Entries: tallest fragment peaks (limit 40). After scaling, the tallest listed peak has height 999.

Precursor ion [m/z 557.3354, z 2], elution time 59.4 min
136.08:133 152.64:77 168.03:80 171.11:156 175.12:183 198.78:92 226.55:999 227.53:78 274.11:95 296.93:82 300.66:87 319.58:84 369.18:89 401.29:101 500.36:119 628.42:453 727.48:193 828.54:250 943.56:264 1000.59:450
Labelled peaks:
  175.12 y1 +R
  401.29 y3 +LI
  500.36 y4 +V
  628.42 y5 +Q
  727.48 y6 +V
  828.54 y7 +T
  943.56 y8 +D
  1000.59 y9 +G
  171.11 b2 +LG
  369.18 b4-H2O
  274.11 internal GDT
Putative peptide: LGDTVQVLIR (near certain, 99%)
PTMs: none
Elemental formula: C49H88N14O15
Theoretical neutral mass: 1112.6554 Da
Cleavages seen: 8 of 9
Protein: Aminomethyltransferase (gcvT, A0A1M7SI14)
Measured neutral mass: 1112.656 Da

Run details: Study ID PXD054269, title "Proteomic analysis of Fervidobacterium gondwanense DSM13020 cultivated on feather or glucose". The sample was taken from Fervidobacterium gondwanense DSM 13020. Sample details: strain: DSM 13020; genome: CP126501. Enzymatic digestion was performed using trypsin. The measurements were made on Orbitrap Exploris 480.